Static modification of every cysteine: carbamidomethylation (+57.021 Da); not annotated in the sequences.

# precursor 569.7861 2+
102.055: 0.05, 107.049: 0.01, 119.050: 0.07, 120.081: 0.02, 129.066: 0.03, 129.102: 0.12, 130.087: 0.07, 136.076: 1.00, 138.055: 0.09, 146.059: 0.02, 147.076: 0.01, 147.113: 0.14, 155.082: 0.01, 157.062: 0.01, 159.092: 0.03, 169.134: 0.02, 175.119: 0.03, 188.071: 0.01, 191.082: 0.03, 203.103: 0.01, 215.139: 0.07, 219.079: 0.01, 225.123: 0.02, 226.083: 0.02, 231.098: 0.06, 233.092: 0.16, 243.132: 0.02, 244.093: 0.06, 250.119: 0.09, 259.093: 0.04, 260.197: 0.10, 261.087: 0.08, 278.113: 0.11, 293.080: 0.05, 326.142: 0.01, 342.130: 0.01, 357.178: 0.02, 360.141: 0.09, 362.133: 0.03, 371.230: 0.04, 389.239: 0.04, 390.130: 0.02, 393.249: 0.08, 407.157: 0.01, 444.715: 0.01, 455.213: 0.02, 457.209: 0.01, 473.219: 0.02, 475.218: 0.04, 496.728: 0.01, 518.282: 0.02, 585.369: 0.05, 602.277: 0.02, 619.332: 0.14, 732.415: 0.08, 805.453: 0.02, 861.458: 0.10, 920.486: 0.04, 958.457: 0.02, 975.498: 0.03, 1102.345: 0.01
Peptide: YNELTEELK (high)
Modifications: none | Theoretical neutral mass: 1137.5554 Da | Backbone bonds with an ion: 8 of 8 | Source protein: Chaperone protein DnaK (dnaK, S6A8V5) | Order not fixed by the main ion series: none
Labelled peaks: [(147.113, "y1"), (260.197, "y2"), (389.239, "y3"), (518.282, "y4"), (619.332, "y5"), (732.415, "y6"), (861.458, "y7"), (975.498, "y8"), (278.113, "b2"), (407.157, "b3"), (129.102, "y1-H2O"), (130.087, "y1-NH3"), (371.230, "y3-H2O"), (261.087, "b2-NH3"), (390.130, "b3-NH3"), (250.119, "a2"), (203.103, "internal TE-CO"), (215.139, "internal LT"), (225.123, "internal EL-H2O"), (226.083, "internal NE-H2O"), (231.098, "internal TE"), (243.132, "internal EL"), (244.093, "internal NE"), (259.093, "internal EE"), (342.130, "internal TEE-H2O"), (357.178, "internal NEL"), (360.141, "internal TEE"), (102.055, "Imm-E"), (136.076, "Imm-Y")]

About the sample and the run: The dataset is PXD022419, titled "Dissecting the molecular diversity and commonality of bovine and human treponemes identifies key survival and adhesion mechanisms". Digest: trypsin. Spectra from Q Exactive.